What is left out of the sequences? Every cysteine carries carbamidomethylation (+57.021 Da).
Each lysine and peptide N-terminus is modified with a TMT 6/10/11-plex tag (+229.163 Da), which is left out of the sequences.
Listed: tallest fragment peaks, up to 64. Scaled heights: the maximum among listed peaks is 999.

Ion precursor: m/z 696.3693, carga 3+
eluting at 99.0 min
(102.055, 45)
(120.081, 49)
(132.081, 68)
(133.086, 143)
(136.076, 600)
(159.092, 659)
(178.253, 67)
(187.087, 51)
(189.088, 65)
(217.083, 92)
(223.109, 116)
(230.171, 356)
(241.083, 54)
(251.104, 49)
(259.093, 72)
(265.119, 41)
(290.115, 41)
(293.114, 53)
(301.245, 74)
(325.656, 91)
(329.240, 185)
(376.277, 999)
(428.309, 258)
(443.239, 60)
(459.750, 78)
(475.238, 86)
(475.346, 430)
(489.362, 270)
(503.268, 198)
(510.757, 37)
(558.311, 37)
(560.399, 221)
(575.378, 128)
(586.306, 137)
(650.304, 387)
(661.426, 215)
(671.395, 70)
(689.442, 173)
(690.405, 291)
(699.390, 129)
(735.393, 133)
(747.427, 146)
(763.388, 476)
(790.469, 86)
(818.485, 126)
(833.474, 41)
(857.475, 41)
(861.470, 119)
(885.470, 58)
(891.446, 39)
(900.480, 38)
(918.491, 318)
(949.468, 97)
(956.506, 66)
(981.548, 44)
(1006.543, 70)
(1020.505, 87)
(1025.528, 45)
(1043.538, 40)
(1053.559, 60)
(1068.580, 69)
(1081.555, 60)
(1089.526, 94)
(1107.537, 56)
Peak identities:
* 376.277 = y1 +K
* 475.346 = y2 +V
* 661.426 = y3 +W
* 790.469 = y4 +E
* 1006.543 = y6 +SE
* 329.240 = b1 +V
* 428.309 = b2 +V
* 575.378 = b3 +F
* 690.405 = b4 +D
* 747.427 = b5 +G
* 861.470 = b6 +N
* 918.491 = b7 +G
* 1081.555 = b8 +Y
* 900.480 = b7-H2O
* 301.245 = a1
* 833.474 = a6
* 1053.559 = a8
* 189.088 = int(SE-CO)
* 217.083 = int(SE)
* 223.109 = int(YS-CO)
* 241.083 = int(EE-H2O)
* 251.104 = int(YS)
* 259.093 = int(EE)
* 102.055 = imm(E)
* 120.081 = imm(F)
* 136.076 = imm(Y)
* 159.092 = imm(W)
* 230.171 = intact tag
Plausible peptides:
1. VVFDGNGYSEEWVK: very strong, 99%
Modifications: only the fixed ones
Mass error: +4.0 ppm
Backbone bonds with an ion: 12 of 13
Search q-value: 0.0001
Source protein: Glutamine synthetase catalytic region (Dhaf_1327, B8G265)
Protein positions: 503-516
Measured neutral mass: 2086.086 Da
Order not shown by the fragments: S9-E10

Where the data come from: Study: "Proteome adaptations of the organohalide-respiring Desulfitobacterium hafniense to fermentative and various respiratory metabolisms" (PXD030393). Sampled organism(s): Desulfitobacterium hafniense DCB-2. Sample conditions: strain: DCB-2; material: cells; extract: OFF-Gel peptide fraction; fraction: 01. The peptides come from proteins digested with trypsin. Fragmentation was carried out by HCD, with Orbitrap Fusion Lumos as the instrument.